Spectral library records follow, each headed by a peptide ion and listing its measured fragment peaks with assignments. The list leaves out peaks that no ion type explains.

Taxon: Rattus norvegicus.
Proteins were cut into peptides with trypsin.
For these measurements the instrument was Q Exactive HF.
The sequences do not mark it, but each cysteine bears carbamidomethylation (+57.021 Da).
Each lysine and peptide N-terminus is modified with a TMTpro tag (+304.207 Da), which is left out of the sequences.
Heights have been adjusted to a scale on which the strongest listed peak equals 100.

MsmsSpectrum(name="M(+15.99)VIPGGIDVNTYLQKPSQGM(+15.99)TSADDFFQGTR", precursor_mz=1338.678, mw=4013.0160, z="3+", ions=[(175.119, 8, "y1"), (305.214, 18, "tag ion"), (333.188, 11, "y3"), (440.214, 14, "internal-PGGID"), (452.250, 21, "b1"), (461.247, 7, "y4"), (487.320, 30, "b2-CH4SO"), (523.323, 9, "a2"), (539.282, 3, "internal-PGGIDV"), (551.318, 42, "b2"), (600.404, 70, "b3-CH4SO"), (608.314, 7, "y5"), (636.407, 13, "a3"), (664.402, 100, "b3"), (755.383, 63, "y6"), (811.497, 3, "b6-CH4SO"), (870.410, 48, "y7"), (875.499, 4, "b6"), (985.436, 9, "y8"), (988.583, 8, "b7"), (1039.611, 14, "b8-CH4SO"), (1056.472, 9, "y9"), (1103.608, 15, "b8"), (1138.679, 7, "b9-CH4SO"), (1143.507, 20, "y10"), (1202.677, 10, "b9"), (1244.554, 12, "y11"), (1353.766, 7, "b11-CH4SO"), (1384.613, 17, "y13-CH4SO"), (1399.758, 8, "b11-H2O"), (1417.768, 12, "b11"), (1448.607, 9, "y13"), (1516.836, 4, "b12-CH4SO"), (1693.919, 4, "b13"), (1696.755, 76, "y16-CH4SO"), (1742.748, 3, "y16-H2O"), (1757.970, 5, "b14-CH4SO"), (1760.752, 48, "y16"), (2129.060, 23, "y17-CH4SO"), (2190.278, 43, "b15-CH4SO"), (2193.058, 13, "y17"), (2226.282, 9, "a15"), (2254.277, 38, "b15"), (2257.116, 7, "y18-CH4SO"), (2304.099, 5, "y18-NH3"), (2321.115, 5, "y18"), (2370.196, 10, "y19-CH4SO"), (2434.198, 7, "y19"), (2597.269, 4, "y20"), (2698.314, 4, "y21"), (2748.354, 6, "y22-CH4SO"), (2847.421, 14, "y23-CH4SO"), (2911.426, 8, "y23"), (3286.629, 62, "y28-CH4SO"), (3333.596, 10, "y28-NH3"), (3350.626, 33, "y28"), (3399.708, 6, "y29-CH4SO"), (4014.028, 33, "precursor")])
Chance of being right: 99%

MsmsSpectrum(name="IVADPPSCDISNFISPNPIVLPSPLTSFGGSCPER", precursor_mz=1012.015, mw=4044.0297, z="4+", ions=[(120.081, 3, "imm(F)"), (157.097, 2, "internal-PS-CO"), (167.082, 2, "internal-PS-H2O"), (175.119, 2, "y1"), (183.149, 9, "internal-PI-CO"), (184.108, 2, "internal-PN-CO"), (185.092, 4, "internal-PS"), (201.123, 1, "internal-IS"), (202.082, 2, "internal-SN"), (211.144, 7, "internal-PI"), (212.103, 11, "internal-PN"), (264.135, 2, "internal-PPS-H2O"), (276.065, 1, "internal-CD"), (282.145, 2, "internal-PPS"), (298.175, 1, "internal-ISP"), (299.135, 2, "internal-SPN"), (309.157, 3, "internal-PNP"), (310.213, 7, "internal-PIV"), (312.192, 2, "internal-PLT"), (325.186, 2, "internal-NPI"), (349.152, 3, "internal-SNF"), (390.304, 2, "a1"), (396.190, 1, "internal-SPNP"), (401.214, 2, "y3"), (418.299, 9, "b1"), (422.242, 7, "internal-PNPI"), (423.297, 2, "internal-PIVL"), (460.150, 4, "internal-PSCD"), (462.237, 2, "internal-ISNF"), (517.367, 8, "b2"), (521.309, 5, "internal-PNPIV"), (557.203, 20, "internal-PPSCD"), (561.245, 1, "y4"), (588.405, 11, "b3"), (634.393, 3, "internal-PNPIVL"), (670.287, 4, "internal-PPSCDI"), (703.432, 100, "b4"), (705.299, 3, "y6"), (762.320, 10, "y7"), (800.485, 14, "b5"), (897.536, 1, "b6"), (909.389, 7, "y8"), (966.561, 1, "b7-H2O"), (984.570, 6, "b7"), (996.421, 10, "y9"), (1097.469, 12, "y10"), (1126.587, 2, "b8-H2O"), (1144.600, 3, "b8"), (1210.552, 3, "y11"), (1241.616, 3, "b9-H2O"), (1259.628, 13, "b9"), (1289.591, 3, "y12-H2O"), (1307.606, 24, "y12"), (1372.712, 7, "b10"), (1394.638, 8, "y13"), (1441.734, 2, "b11-H2O"), (1459.744, 4, "b11"), (1473.676, 6, "y14-H2O"), (1491.691, 87, "y14"), (1555.771, 2, "b12-H2O"), (1573.786, 2, "b12"), (1604.775, 22, "y15"), (1702.838, 4, "b13-H2O"), (1703.843, 10, "y16"), (1720.854, 23, "b13"), (1816.921, 3, "y17"), (1833.938, 2, "b14"), (1902.961, 2, "b15-H2O"), (1913.979, 4, "y18"), (1920.970, 2, "b15"), (2115.047, 2, "b17-NH3"), (2125.077, 1, "y20")])
Chance of being right: 99%